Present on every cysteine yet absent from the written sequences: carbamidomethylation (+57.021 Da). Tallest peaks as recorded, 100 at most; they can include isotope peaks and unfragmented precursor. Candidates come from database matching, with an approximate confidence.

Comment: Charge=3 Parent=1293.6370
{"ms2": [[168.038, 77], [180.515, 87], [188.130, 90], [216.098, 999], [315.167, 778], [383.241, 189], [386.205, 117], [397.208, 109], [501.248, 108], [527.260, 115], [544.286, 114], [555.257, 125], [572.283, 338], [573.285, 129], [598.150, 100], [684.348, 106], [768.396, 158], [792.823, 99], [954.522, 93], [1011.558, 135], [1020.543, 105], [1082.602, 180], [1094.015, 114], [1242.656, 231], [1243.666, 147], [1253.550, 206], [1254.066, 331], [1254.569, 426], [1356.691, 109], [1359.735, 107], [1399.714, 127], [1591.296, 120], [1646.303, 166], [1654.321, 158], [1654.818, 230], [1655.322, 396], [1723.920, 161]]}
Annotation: y3 at 383.241; y9 at 1011.558; y10 at 1082.602; y30++ at 1654.321; b2 at 216.098; b3 at 315.167; b4 at 501.248; b5 at 572.283; b5-NH3 at 555.257; a5 at 544.286; int. PLAD at 397.208; b5 isotope at 573.285; y30++ isotope at 1654.818; y30++ 2nd isotope at 1655.322
Putative peptide: TNVWAPLADGSLNTTQMDQLSYNYLAGTNKLDHVK, probability 0.60
Measured neutral mass: 3877.889 Da

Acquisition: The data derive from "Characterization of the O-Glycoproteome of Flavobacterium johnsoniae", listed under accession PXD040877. Organism: Flavobacterium johnsoniae UW101. Conditions of this sample: strain: UW101; extract: SDS-PAGE gel bands, trypsin digest. Peptides were generated by digestion with trypsin. Data acquired on Orbitrap Fusion Lumos.